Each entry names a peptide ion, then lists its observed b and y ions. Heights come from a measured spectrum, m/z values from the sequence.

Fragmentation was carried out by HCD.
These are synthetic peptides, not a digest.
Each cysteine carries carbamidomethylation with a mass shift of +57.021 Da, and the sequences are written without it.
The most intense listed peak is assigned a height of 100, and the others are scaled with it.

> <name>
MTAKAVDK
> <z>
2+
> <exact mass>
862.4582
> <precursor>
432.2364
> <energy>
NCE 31
mz        abundance label
432.25    100       y4
732.43    73        y7
631.38    49        y6
147.11    40        y1
366.72    28        y7 2+
560.34    24        y5
233.10    11        b2
262.14    10        y2
361.21    9         y3
503.26    9         b5
//

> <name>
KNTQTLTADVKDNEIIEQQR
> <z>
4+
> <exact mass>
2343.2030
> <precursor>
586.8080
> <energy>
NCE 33
mz        abundance label
673.36    100       y5
560.28    94        y4
431.24    41        y3
175.12    34        y1
573.30    29        b5
779.89    29        b14 2+
686.36    21        y11 2+
686.38    21        b6
303.18    13        y2
829.92    11        y14 2+
786.45    10        y6
337.19    10        y5 2+
636.83    9         y10 2+
472.25    9         b4
394.22    8         b7 2+
787.43    8         b7
1144.56   8         y9
1072.56   8         b10
779.40    7         y13 2+
715.37    7         b13 2+
973.49    7         b9
743.88    6         y12 2+
344.19    5         b3
287.15    5         b5 2+
658.35    4         b12 2+
1029.53   3         y8
836.43    3         b15 2+
915.49    3         y7
858.47    3         b8
1272.65   2         y10
236.63    2         b4 2+
886.46    2         y15 2+
280.64    1         y4 2+
520.26    1         b14 3+
//

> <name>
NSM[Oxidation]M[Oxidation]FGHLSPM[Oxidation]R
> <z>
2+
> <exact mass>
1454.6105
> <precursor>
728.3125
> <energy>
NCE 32
mz        abundance label
506.24    100       y4
813.40    77        y7
419.21    66        y3
619.32    63        y5
960.47    49        y8
554.26    40        y9 2+
175.12    38        y1
349.12    32        b3
1037.42   18        b9
756.38    15        y6
671.29    15        y11 2+
627.78    14        y10 2+
202.08    11        b2
//